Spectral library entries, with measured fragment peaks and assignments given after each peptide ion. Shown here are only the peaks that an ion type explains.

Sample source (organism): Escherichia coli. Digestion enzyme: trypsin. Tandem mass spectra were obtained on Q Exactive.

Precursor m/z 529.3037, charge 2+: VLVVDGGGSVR
pico 86.097 intens. 56 (Imm-L/I)
pico 88.040 intens. 9 (Imm-D)
pico 171.149 intens. 19 (internal-VV-28)
pico 175.119 intens. 12 (y1)
pico 185.165 intens. 70 (a2)
pico 199.144 intens. 8 (internal-VV)
pico 213.159 intens. 100 (b2)
pico 312.228 intens. 20 (b3)
pico 532.283 intens. 20 (y6)
pico 630.286 intens. 4 (y7-17)
pico 647.310 intens. 45 (y7)
pico 746.378 intens. 42 (y8)
pico 845.446 intens. 21 (y9)
Est. probability: 0.99

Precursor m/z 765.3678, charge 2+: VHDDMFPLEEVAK
pico 110.072 intens. 51 (Imm-H)
pico 129.102 intens. 19 (y1-18)
pico 130.086 intens. 11 (y1-17)
pico 147.113 intens. 23 (y1)
pico 200.139 intens. 5 (y2-18)
pico 209.139 intens. 29 (a2)
pico 218.150 intens. 25 (y2)
pico 237.134 intens. 100 (b2)
pico 253.093 intens. 18 (internal-HD)
pico 259.092 intens. 6 (internal-EE)
pico 317.218 intens. 9 (y3)
pico 340.186 intens. 12 (internal-PLE)
pico 352.161 intens. 17 (b3)
pico 362.101 intens. 4 (internal-DDM)
pico 368.119 intens. 10 (internal-HDD)
pico 446.260 intens. 14 (y4)
pico 467.187 intens. 13 (b4)
pico 469.229 intens. 18 (internal-PLEE)
pico 499.159 intens. 4 (internal-HDDM)
pico 568.293 intens. 7 (internal-PLEEV)
pico 575.301 intens. 6 (y5)
pico 598.226 intens. 12 (b5)
pico 717.298 intens. 6 (a6)
pico 745.296 intens. 26 (b6)
pico 785.439 intens. 38 (y7)
pico 932.509 intens. 13 (y8)
pico 955.429 intens. 4 (b8)
pico 1063.545 intens. 7 (y9)
pico 1178.578 intens. 11 (y10)
pico 1213.519 intens. 8 (b10)
pico 1293.603 intens. 38 (y11)
Est. probability: 0.99

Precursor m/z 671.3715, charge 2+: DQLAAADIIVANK
pico 101.071 intens. 7 (Imm-Q)
pico 129.102 intens. 9 (y1-18)
pico 130.086 intens. 6 (y1-17)
pico 147.113 intens. 7 (y1)
pico 157.133 intens. 5 (internal-LA-28)
pico 185.128 intens. 10 (internal-LA)
pico 216.098 intens. 7 (a2)
pico 226.082 intens. 8 (b2-18)
pico 227.067 intens. 14 (b2-17)
pico 242.149 intens. 3 (internal-QL)
pico 244.092 intens. 100 (b2)
pico 261.155 intens. 7 (y2)
pico 300.154 intens. 6 (internal-ADI)
pico 332.192 intens. 14 (y3)
pico 357.176 intens. 26 (b3)
pico 371.193 intens. 3 (internal-AADI)
pico 428.213 intens. 9 (b4)
pico 431.260 intens. 14 (y4)
pico 441.273 intens. 3 (internal-DIIV)
pico 544.348 intens. 7 (y5)
pico 772.451 intens. 6 (y7)
pico 843.487 intens. 9 (y8)
pico 914.526 intens. 13 (y9)
pico 985.569 intens. 17 (y10)
pico 1098.648 intens. 9 (y11)
Est. probability: 0.99

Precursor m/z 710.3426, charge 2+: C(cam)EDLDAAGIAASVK
pico 129.102 intens. 14 (y1-18)
pico 130.086 intens. 8 (y1-17)
pico 133.043 intens. 64 (a1)
pico 147.112 intens. 17 (y1)
pico 230.114 intens. 4 (internal-AAS)
pico 246.180 intens. 6 (y2)
pico 262.086 intens. 72 (a2)
pico 290.080 intens. 55 (b2)
pico 333.213 intens. 18 (y3)
pico 387.096 intens. 7 (b3-18)
pico 404.249 intens. 16 (y4)
pico 405.107 intens. 100 (b3)
pico 475.288 intens. 25 (y5)
pico 518.189 intens. 5 (b4)
pico 633.220 intens. 6 (b5)
pico 645.391 intens. 35 (y7)
pico 716.428 intens. 29 (y8)
pico 787.473 intens. 38 (y9)
pico 902.492 intens. 42 (y10)
pico 1015.568 intens. 19 (y11)
pico 1130.605 intens. 34 (y12)
Est. probability: 0.99